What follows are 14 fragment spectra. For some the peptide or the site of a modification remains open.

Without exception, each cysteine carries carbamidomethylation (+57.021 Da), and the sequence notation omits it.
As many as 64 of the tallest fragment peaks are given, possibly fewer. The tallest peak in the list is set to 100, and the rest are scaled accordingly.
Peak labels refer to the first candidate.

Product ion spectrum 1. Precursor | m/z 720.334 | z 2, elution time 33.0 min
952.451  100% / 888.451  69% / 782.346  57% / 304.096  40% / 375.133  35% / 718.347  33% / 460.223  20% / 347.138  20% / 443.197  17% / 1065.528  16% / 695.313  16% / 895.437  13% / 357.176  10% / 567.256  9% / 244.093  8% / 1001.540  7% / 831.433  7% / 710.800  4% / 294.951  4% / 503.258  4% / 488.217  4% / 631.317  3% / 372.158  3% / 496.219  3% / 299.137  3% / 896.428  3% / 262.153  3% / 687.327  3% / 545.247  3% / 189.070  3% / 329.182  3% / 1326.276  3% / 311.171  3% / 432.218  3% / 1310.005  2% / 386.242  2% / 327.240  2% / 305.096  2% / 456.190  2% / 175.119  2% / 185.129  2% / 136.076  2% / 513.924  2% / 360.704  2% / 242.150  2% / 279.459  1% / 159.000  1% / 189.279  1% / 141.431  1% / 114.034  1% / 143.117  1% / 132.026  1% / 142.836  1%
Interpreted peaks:
175.119: y1 +R
262.153: y2 +S
496.219: y4 +SM(+15.99)
567.256: y5 +A
695.313: y6 +Q
782.346: y7 +S
895.437: y8 +I
952.451: y9 +G
1065.528: y10 +I
189.070: b2 +MG
304.096: b3 +D
375.133: b4 +A
488.217: b5 +I
432.218: y4-CH4SO
503.258: y5-CH4SO
631.317: y6-CH4SO
718.347: y7-CH4SO
831.433: y8-CH4SO
888.451: y9-CH4SO
1001.540: y10-CH4SO
347.138: a4
460.223: a5
185.129: int(AI)
242.150: int(AIG)
244.093: int(GDA)
311.171: int(ISQ-H2O)
329.182: int(ISQ)
357.176: int(GDAI)
Candidate peptides:
1. MGDAIGISQASM(+15.99)SR: secure, 99%
Monoisotopic mass: 1438.6544 Da

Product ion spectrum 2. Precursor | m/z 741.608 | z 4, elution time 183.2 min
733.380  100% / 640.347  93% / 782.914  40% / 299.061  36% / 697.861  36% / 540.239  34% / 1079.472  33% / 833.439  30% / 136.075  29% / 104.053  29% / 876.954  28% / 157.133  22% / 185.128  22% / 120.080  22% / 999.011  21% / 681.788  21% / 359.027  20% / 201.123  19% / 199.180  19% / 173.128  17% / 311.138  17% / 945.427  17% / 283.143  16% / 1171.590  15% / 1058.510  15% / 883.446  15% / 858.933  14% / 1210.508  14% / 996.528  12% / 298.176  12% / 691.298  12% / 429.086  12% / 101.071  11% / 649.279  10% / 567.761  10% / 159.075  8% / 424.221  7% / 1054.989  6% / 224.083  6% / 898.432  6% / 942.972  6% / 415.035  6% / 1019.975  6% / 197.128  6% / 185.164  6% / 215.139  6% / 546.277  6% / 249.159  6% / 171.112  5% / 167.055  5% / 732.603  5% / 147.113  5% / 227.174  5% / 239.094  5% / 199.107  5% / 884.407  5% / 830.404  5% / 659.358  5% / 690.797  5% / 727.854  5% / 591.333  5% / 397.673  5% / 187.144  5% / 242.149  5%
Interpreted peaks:
546.277: y4
659.358: y5 +L
883.446: y7 +SH
996.528: y8 +I
640.347: y11(2+) +PSV
697.861: y12(2+) +D
733.380: y13(2+) +A
782.914: y14(2+) +V
833.439: y15(2+) +T
876.954: y16(2+) +S
185.128: b2 +IA
397.673: b7(2+)
1079.472: b10 +LGD
540.239: b10(2+)
1210.508: b11 +M
649.279: b12(2+) +S
884.407: b25(3+)
1019.975: y19-NH3(2+)
690.797: b13-H2O(2+)
157.133: a2
171.112: int(LG)
173.128: int(TV-CO)
201.123: int(TV)
101.071: immonium Q
104.053: immonium M
120.080: immonium F
691.298: b13-H2O(2+) isotope
Candidate peptides:
1. IAQNDHDLGDMSTVADPSVISHLFSHR picked at isotope +1: probable, 90%
Monoisotopic mass: 2961.4039 Da

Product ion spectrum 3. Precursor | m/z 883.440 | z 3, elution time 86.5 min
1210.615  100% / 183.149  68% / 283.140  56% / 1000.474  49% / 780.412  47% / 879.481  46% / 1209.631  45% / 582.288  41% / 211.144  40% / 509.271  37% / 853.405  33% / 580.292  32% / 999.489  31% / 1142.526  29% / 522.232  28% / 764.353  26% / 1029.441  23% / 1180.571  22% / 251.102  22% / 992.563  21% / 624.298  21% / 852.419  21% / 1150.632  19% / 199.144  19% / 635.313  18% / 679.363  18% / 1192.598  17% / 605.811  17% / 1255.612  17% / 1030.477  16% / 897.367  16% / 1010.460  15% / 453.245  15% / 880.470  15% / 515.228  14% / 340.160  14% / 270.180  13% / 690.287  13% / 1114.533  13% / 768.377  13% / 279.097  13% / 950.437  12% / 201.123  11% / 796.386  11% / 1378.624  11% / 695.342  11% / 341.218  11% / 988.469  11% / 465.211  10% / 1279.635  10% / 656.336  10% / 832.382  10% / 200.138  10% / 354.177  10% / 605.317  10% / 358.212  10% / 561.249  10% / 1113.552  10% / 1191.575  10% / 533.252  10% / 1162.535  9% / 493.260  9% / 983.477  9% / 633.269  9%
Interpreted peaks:
509.271: y4
624.298: y5 +N(+0.98)
695.342: y6 +A
796.386: y7 +T
853.405: y8 +G
1000.474: y9 +F
1113.552: y10 +I
1210.615: y11 +P
605.811: y11(2+)
354.177: b4
1192.598: y11-H2O
465.211: b5-NH3
522.232: b6-NH3
635.313: b7-NH3
764.353: b8-NH3
950.437: b9-NH3
283.140: int(PGQ)
340.160: int(PGQG)
341.218: int(GGII)
358.212: int(PIF)
453.245: int(PGQGL)
582.288: int(PGQGLE)
Candidate peptides:
1. QAPGQGLEWMGGIIPIFGTAN(+0.98)YAQK: probable, 90%
Monoisotopic mass: 2647.3105 Da

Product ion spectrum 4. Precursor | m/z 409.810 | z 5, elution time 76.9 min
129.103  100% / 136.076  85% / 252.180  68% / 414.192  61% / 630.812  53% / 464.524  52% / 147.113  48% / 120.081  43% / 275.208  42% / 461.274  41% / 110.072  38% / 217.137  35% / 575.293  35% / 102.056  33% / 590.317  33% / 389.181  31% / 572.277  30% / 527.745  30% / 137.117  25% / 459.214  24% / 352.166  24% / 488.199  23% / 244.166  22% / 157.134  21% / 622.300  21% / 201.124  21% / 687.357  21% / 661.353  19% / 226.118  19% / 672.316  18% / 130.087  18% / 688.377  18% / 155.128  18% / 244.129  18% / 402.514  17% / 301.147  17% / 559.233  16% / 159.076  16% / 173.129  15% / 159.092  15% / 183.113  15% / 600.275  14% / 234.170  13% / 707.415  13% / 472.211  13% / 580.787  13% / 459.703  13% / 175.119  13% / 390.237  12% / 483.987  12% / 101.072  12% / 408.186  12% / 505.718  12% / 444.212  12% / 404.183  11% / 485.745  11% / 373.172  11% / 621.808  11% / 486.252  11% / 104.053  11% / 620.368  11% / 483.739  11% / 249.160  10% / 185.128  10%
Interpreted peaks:
147.113: y1 +K
275.208: y2 +K
390.237: y3 +D
461.274: y4 +A
590.317: y5 +E
661.353: y6 +A
630.812: y11(2+)
687.357: y12(2+) +L
486.252: b4
301.147: b5(2+) +N(+0.98)
672.316: b6 +A
129.103: y1-H2O
130.087: y1-NH3
621.808: y11-H2O(2+)
622.300: y11-NH3(2+)
201.124: a2
373.172: int(DKE)
444.212: int(KEN(+0.98)A)
488.199: int(DKEN(+0.98))
101.072: immonium Q
102.056: immonium E
Candidate peptides:
1. LDKEN(+0.98)ALDRAEQAEADKK: uncertain, 50%
2. LDKEN(+0.98)AIDRAEQAEADKK: uncertain, 50%
Leucine and isoleucine cannot be told apart here.

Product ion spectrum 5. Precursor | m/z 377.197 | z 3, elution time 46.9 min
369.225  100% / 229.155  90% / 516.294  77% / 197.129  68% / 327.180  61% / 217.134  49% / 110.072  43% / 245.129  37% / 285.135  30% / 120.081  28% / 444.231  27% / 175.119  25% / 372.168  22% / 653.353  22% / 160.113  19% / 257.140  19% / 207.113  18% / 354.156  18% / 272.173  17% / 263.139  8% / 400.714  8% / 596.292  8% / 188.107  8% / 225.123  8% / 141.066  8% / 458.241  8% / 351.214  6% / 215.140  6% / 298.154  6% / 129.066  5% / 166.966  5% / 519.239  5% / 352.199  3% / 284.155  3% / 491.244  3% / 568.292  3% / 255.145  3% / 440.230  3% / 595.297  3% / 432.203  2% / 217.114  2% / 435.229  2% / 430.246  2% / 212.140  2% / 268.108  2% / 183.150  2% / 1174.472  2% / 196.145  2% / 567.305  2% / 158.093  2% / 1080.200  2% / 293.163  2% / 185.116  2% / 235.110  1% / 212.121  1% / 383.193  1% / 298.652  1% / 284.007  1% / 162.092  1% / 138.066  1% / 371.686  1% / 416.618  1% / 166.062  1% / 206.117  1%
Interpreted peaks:
175.119: y1 +R
272.173: y2 +P
369.225: y3 +P
185.116: y3(2+)
516.294: y4 +F
653.353: y5 +H
327.180: y5(2+)
400.714: y6(2+) +F
444.231: y7(2+) +S
158.093: y1-NH3
255.145: y2-NH3
351.214: y3-H2O
352.199: y3-NH3
435.229: y7-H2O(2+)
225.123: b2-NH3
458.241: b4-H2O
595.297: b5-H2O
298.154: b5-H2O(2+)
371.686: b6-H2O(2+)
207.113: int(SF-CO)
217.134: int(FP-CO)
235.110: int(SF)
245.129: int(FP)
257.140: int(FH-CO)
285.135: int(FH)
354.156: int(SFH-H2O)
372.168: int(SFH)
432.203: int(FHF)
519.239: int(SFHF)
110.072: immonium H
120.081: immonium F
Candidate peptides:
1. QLSFHFPPR picked at isotope +1: uncertain, 55%
2. Q(+0.98)LSFHFPPR: outside chance, 35%
The extra dalton could be deamidation or an isotope peak.

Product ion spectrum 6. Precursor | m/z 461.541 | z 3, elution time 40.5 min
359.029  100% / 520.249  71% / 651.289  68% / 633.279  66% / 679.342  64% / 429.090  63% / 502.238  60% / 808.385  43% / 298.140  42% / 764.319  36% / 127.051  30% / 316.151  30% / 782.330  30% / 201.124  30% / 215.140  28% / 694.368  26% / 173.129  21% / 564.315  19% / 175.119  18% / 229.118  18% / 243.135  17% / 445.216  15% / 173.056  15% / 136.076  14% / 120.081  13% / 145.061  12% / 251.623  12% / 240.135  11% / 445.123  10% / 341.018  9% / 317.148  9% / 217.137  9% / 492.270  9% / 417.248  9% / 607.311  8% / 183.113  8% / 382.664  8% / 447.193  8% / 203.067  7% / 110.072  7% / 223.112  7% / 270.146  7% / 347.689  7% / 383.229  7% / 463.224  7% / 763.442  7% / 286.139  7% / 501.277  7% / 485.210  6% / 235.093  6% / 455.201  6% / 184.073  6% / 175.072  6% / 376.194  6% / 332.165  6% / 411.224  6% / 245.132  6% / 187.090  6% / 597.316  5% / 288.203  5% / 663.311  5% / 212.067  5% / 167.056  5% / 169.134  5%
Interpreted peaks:
175.119: y1 +R
376.194: y4 +GSG
463.224: y5 +S
520.249: y6 +G
651.289: y7 +M
782.330: y8 +M
173.056: b2 +GD
286.139: b3 +L
445.216: y5-H2O
223.112: y5-H2O(2+)
502.238: y6-H2O
251.623: y6-H2O(2+)
633.279: y7-H2O
764.319: y8-H2O
382.664: y8-H2O(2+)
145.061: a2
298.140: int(LDS-H2O)
316.151: int(LDS)
332.165: int(SLM)
447.193: int(DSLM)
Candidate peptides:
1. GDLDSLMMGSGSGR: secure, 99%
Monoisotopic mass: 1381.5966 Da

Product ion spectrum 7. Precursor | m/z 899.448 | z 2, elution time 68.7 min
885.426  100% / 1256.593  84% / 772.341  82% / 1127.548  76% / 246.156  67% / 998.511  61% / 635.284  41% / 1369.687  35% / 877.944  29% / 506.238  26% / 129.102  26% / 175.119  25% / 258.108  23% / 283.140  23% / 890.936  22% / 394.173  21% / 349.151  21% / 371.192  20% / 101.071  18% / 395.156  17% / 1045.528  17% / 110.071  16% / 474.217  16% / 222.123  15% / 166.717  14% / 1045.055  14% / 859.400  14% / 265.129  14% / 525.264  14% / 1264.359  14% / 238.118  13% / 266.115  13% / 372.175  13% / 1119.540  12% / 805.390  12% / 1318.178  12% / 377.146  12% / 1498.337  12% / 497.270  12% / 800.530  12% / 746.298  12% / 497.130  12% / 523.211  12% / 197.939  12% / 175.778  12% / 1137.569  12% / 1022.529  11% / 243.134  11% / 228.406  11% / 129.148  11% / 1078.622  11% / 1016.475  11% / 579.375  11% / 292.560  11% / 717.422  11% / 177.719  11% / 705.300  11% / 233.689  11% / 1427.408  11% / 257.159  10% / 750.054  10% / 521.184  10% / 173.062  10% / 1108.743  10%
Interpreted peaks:
175.119: y1 +R
246.156: y2 +A
506.238: y4 +ME
635.284: y5 +E
772.341: y6 +H
885.426: y7 +L
998.511: y8 +I
1127.548: y9 +E
1256.593: y10 +E
1369.687: y11 +L
283.140: b2-NH3
525.264: b4-NH3
890.936: precursor-NH3(2+)
243.134: int(EL)
258.108: int(QE)
371.192: int(QEL)
372.175: int(ELE)
101.071: immonium Q
110.071: immonium H
Candidate peptides:
1. (+43.01)-KQELEEILHEMEAR: secure, 99%
Monoisotopic mass: 1796.8727 Da

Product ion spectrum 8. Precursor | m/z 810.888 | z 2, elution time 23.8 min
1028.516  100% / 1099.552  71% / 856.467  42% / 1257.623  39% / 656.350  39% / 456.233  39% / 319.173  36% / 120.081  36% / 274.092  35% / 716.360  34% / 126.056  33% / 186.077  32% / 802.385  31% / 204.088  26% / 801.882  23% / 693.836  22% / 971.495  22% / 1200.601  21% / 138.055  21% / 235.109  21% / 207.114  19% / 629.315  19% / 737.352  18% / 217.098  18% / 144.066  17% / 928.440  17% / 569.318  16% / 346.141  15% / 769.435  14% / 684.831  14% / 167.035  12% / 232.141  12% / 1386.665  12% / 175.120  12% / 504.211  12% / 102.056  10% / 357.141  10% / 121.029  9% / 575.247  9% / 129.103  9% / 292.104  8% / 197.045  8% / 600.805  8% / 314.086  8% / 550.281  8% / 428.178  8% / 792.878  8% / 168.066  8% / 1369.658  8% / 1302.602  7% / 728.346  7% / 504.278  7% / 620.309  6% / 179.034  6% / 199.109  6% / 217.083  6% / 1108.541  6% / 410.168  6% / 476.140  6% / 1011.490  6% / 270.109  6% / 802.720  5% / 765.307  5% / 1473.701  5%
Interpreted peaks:
175.120: y1 +R
232.141: y2 +G
319.173: y3 +S
456.233: y4 +H
569.318: y5 +L
656.350: y6 +S
769.435: y7 +L
856.467: y8 +S
971.495: y9 +D
1028.516: y10 +G
1099.552: y11 +A
550.281: y11(2+)
1200.601: y12 +T
600.805: y12(2+)
1257.623: y13 +G
629.315: y13(2+)
1386.665: y14 +E
693.836: y14(2+)
1473.701: y15 +S
737.352: y15(2+)
235.109: b2 +FS
765.307: b8
1302.602: b13
1011.490: y10-NH3
620.309: y13-H2O(2+)
684.831: y14-H2O(2+)
728.346: y15-H2O(2+)
217.098: b2-H2O
346.141: b3-H2O
504.211: b5-H2O
575.247: b6-H2O
207.114: a2
801.882: precursor-H2O(2+)
217.083: int(SE)
102.056: immonium E
120.081: immonium F
802.385: precursor-H2O(2+) isotope
Candidate peptides:
1. FSEGTAGDSLSLHSGR: secure, 99%
Monoisotopic mass: 1619.7540 Da

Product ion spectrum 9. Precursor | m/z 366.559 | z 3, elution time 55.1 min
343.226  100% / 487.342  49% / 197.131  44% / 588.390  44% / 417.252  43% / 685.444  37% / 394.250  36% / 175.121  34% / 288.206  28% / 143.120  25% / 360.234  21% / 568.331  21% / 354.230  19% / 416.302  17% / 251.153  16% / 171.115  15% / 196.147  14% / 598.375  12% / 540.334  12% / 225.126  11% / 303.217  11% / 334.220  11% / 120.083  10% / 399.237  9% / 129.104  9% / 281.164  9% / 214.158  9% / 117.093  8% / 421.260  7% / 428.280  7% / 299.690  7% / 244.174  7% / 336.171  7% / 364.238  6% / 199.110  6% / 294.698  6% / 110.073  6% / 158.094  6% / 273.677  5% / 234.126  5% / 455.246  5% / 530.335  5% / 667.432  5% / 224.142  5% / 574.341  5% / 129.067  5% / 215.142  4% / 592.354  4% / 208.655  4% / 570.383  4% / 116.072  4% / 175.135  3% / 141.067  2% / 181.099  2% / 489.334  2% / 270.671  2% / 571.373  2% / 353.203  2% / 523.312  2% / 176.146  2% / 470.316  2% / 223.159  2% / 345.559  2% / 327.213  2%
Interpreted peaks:
175.121: y1 +R
303.217: y2 +K
416.302: y3 +L
208.655: y3(2+)
487.342: y4 +A
244.174: y4(2+)
588.390: y5 +T
294.698: y5(2+)
685.444: y6 +P
343.226: y6(2+)
428.280: y8(2+) +GL
158.094: y1-NH3
470.316: y4-NH3
570.383: y5-H2O
667.432: y6-H2O
334.220: y6-H2O(2+)
224.142: b2-H2O
225.126: b2-NH3
281.164: b3-H2O
394.250: b4-H2O
592.354: b6-H2O
214.158: a2
360.234: precursor-H2O(3+)
143.120: int(LG-CO)
171.115: int(LG)
181.099: int(PT-H2O)
199.110: int(PT)
Candidate peptides:
1. QLGLPTALKR picked at isotope +1: probable, 90%
Monoisotopic mass: 1095.6764 Da

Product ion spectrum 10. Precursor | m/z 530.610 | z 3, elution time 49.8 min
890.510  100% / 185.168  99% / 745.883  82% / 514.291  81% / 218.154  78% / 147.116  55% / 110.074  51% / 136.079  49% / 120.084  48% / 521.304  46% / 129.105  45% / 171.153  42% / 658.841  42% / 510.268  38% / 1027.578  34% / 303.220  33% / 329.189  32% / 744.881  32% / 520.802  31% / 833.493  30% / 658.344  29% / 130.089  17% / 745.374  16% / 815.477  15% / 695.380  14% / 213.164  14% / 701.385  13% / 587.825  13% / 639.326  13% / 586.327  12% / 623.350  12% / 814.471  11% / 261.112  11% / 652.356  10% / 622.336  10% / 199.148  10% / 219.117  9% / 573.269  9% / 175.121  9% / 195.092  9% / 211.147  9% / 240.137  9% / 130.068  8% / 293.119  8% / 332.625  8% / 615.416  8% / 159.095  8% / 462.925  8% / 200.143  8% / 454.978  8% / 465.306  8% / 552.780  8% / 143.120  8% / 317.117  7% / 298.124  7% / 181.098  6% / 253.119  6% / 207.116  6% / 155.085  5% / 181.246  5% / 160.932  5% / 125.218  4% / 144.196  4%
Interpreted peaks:
147.116: y1 +K
218.154: y2 +A
510.268: y4 +YE
623.350: y5 +L
833.493: y7 +PL
890.510: y8 +G
1027.578: y9 +H
514.291: y9(2+)
587.825: y10(2+) +F
622.336: b10(2+)
129.105: y1-H2O
130.089: y1-NH3
200.143: y2-H2O
329.189: y3-H2O
815.477: y7-H2O
658.841: y11-H2O(2+)
110.074: immonium H
120.084: immonium F
136.079: immonium Y
Candidate peptides:
1. (+43.01)-VLCFHGPLLYEAK: secure, 99%
Monoisotopic mass: 1588.8072 Da

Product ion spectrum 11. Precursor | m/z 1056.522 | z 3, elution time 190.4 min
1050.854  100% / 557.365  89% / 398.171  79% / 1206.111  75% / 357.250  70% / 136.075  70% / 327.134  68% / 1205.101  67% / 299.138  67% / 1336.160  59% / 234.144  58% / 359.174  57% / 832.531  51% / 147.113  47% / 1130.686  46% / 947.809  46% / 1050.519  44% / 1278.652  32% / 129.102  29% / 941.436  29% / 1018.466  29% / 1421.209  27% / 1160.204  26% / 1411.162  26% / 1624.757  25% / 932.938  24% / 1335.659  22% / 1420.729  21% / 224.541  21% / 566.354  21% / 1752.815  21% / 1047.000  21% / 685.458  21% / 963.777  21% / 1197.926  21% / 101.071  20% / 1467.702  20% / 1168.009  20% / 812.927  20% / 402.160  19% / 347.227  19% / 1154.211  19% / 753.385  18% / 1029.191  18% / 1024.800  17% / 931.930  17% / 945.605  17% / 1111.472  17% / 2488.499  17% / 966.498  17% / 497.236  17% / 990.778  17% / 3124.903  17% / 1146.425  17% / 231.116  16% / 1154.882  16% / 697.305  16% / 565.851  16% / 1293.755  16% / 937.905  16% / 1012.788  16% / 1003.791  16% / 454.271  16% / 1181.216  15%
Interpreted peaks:
147.113: y1 +K
234.144: y2 +S
347.227: y3 +I
557.365: y5 +PI
685.458: y6 +K
832.531: y7 +F
945.605: y8 +I
1130.686: y10 +GQ
565.851: y10(2+)
1293.755: y11 +Y
812.927: y14(2+) +DES
1205.101: y21(2+)
1278.652: y22(2+) +F
1335.659: y23(2+) +N
1420.729: y25(2+) +AV
327.134: b2 +YY
398.171: b3 +A
497.236: b4 +V
1111.472: b19(2+)
1168.009: b20(2+) +I
129.102: y1-H2O
299.138: a2
1050.519: precursor-NH3(3+)
101.071: immonium Q
136.075: immonium Y
566.354: y10(2+) isotope
1050.854: precursor-NH3(3+) isotope
1336.160: y23(2+) isotope
Candidate peptides:
1. YYAVNFPMRDGIDDESYGQIFKPIISK picked at isotope +1: favoured, 65%
2. YYAVN(+0.98)FPMRDGIDDESYGQIFKPIISK: outside chance, 25%
The extra dalton could be deamidation or an isotope peak.

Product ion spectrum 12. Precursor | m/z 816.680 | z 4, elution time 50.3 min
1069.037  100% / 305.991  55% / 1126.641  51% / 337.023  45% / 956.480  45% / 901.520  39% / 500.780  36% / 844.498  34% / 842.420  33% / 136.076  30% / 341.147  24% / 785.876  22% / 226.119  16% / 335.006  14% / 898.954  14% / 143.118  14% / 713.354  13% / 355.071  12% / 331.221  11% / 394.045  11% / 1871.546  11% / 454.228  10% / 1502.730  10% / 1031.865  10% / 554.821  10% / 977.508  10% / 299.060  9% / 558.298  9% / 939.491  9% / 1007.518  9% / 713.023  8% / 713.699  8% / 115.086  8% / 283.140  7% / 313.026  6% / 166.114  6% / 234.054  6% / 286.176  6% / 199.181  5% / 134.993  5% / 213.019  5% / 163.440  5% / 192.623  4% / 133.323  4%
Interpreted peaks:
331.221: y2 +RR
166.114: y2(2+)
500.780: y9(2+)
558.298: y10(2+) +D
785.876: y13(2+) +YYE
842.420: y14(2+) +I
898.954: y15(2+) +I
956.480: y16(2+) +D
1069.037: y18(2+) +PQ
713.023: y18(3+)
939.491: y24(3+)
844.498: b7
901.520: b8 +G
1126.641: b10 +PQ
554.821: b10-H2O(2+)
143.118: a2
226.119: int(PQ)
283.140: int(GPQ)
341.147: int(PQD)
454.228: int(PQDI)
136.076: immonium Y
713.354: y18(3+) isotope
Candidate peptides:
1. GIYLRQLGPQPQDIIYYEDGVVPTTDRR picked at isotope +1: probable, 90%
Monoisotopic mass: 3261.6782 Da

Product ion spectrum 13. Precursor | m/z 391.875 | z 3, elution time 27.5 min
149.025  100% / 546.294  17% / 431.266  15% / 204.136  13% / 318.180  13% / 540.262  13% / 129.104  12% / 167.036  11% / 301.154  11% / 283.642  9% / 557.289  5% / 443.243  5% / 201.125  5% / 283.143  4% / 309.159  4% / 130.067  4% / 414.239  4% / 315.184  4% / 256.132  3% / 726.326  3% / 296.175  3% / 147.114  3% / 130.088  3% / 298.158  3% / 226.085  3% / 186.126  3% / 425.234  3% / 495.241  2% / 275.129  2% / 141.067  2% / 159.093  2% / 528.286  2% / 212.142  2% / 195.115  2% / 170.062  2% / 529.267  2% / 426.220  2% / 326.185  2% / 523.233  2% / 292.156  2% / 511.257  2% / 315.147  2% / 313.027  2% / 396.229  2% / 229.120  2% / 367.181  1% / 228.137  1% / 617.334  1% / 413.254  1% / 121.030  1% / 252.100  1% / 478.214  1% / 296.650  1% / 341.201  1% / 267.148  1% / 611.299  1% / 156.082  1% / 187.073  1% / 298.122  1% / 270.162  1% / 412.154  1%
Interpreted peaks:
147.114: y1 +K
204.136: y2 +G
318.180: y3 +N
431.266: y4 +L
546.294: y5 +D
617.334: y6 +A
315.184: b2 +KW
443.243: b3 +Q
557.289: b4 +N
129.104: y1-H2O
130.088: y1-NH3
186.126: y2-H2O
301.154: y3-NH3
413.254: y4-H2O
414.239: y4-NH3
528.286: y5-H2O
529.267: y5-NH3
298.158: b2-NH3
425.234: b3-H2O
426.220: b3-NH3
540.262: b4-NH3
611.299: b5-NH3
726.326: b6-NH3
159.093: immonium W
Candidate peptides:
1. KWQNADLNGK: secure, 99%
Monoisotopic mass: 1172.5938 Da

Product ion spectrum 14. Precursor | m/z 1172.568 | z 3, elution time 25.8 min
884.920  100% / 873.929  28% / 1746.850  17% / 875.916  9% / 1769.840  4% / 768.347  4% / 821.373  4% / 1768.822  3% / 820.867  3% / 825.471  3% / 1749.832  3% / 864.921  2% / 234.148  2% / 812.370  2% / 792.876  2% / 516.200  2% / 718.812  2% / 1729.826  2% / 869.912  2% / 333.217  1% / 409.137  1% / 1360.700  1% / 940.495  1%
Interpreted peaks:
234.148: y2 +SK
333.217: y3 +V
825.471: y7
940.495: y8 +D
1360.700: y11 +EYK
1746.850: y15
873.929: y15(2+)
1729.826: y15-NH3
864.921: y15-H2O(2+)
Candidate peptides:
1. (+43.01)-MFFGKNKVM(+15.99)MVALGRSPSDEYKDNLHQVSK: outside chance, 20%
2. (+43.01)-MFFGKNKVMM(+15.99)VALGRSPSDEYKDNLHQVSK: outside chance, 20%
3. (+43.01)-M(+15.99)FFGKNKVMMVALGRSPSDEYKDNLHQVSK: outside chance, 15%
4. something else: uncertain, 45%
Positional isomers that this scan does not fully resolve.

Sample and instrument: In terms of species, the sample is from Homo sapiens. The proteins had been digested by trypsin. Fragmentation = HCD.